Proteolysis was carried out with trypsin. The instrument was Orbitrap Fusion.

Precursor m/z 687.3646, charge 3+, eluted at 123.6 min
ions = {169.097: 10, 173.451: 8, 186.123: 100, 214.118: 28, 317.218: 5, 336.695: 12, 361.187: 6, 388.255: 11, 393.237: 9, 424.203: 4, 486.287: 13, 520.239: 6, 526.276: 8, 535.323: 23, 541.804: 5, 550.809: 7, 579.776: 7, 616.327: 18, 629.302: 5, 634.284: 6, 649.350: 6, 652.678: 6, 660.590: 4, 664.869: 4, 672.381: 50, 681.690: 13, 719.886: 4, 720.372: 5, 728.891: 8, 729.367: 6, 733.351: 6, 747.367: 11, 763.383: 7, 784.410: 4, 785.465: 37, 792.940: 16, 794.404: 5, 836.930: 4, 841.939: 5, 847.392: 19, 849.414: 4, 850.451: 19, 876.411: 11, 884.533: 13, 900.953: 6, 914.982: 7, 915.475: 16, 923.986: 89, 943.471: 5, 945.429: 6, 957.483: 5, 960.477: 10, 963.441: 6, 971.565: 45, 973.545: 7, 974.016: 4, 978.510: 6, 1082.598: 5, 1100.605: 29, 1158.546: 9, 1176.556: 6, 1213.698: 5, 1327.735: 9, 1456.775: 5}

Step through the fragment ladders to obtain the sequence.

A precursor at m/z 687.3646 with charge 3+ means a neutral mass of 2059.072 Da.

Start at 19.018 (water plus a proton) and follow the y series from the C-terminus:
y(n) 317.218: +298.200 = unidentified residues
y(n) 388.255: +71.037 = A
y(n) 535.323: +147.068 = F
y(n) 672.381: +137.058 = H
y(n) 785.465: +113.084 = L/I
y(n) 884.533: +99.068 = V
y(n) 971.565: +87.032 = S
y(n) 1100.605: +129.040 = E
y(n) 1213.698: +113.093 = L/I
y(n) 1327.735: +114.037 = N
y(n) 1456.775: +129.040 = E
The gap from the last y ion to the whole peptide (MH+) is 603.30, which corresponds to unidentified residues

Series: b; read from: N-terminus; start: a proton (1.007):
b2 214.118: +213.111 = a gap consistent with G + R, or N + V
b3 361.187: +147.069 = F
b(n) 733.351: +372.164 = possibly W + W
b(n) 847.392: +114.041 = N
b(n) 960.477: +113.085 = L/I
b(n) 1176.556: +216.079 = a gap consistent with C + L/I, or D + T, or E + S

Given the precursor mass, the b ion at 361.187 and the y ion at 1456.775 break bonds that are 243.12 apart: a gap consistent with D + K, or R + S

Result: [213.111]F[243.12]ENLESVLHFA[298.200], incomplete where a mass is shown. Any L could be I.

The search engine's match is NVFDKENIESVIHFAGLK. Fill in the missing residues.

Gap 213.111 -> NV (213.111)
Gap 243.12 -> DK (243.122)
Gap 298.200 -> GLK (298.200)
The peptide's calculated mass is 2059.074 Da.

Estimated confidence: 99%
Marked peaks: [(317.218, "y3+"), (388.255, "y4+"), (535.323, "y5+"), (672.381, "y6+"), (336.695, "y6++"), (785.465, "y7+"), (393.237, "y7++"), (884.533, "y8+"), (971.565, "y9+"), (486.287, "y9++"), (1100.605, "y10+"), (550.809, "y10++"), (1213.698, "y11+"), (1327.735, "y12+"), (1456.775, "y13+"), (728.891, "y13++"), (792.940, "y14++"), (850.451, "y15++"), (923.986, "y16++"), (616.327, "y16+++"), (649.350, "y17+++"), (214.118, "b2+"), (361.187, "b3+"), (733.351, "b6+"), (847.392, "b7+"), (424.203, "b7++"), (960.477, "b8+"), (1176.556, "b10+"), (763.383, "b13++"), (900.953, "b16++"), (957.483, "b17++"), (1082.598, "y10-H2O+"), (541.804, "y10-H2O++"), (719.886, "y13-H2O++"), (720.372, "y13-NH3++"), (841.939, "y15-NH3++"), (914.982, "y16-H2O++"), (915.475, "y16-NH3++"), (1158.546, "b10-H2O+"), (579.776, "b10-H2O++"), (629.302, "b11-H2O++"), (186.123, "a2+"), (681.690, "prec-NH3+++"), (520.239, "FDKE internal")]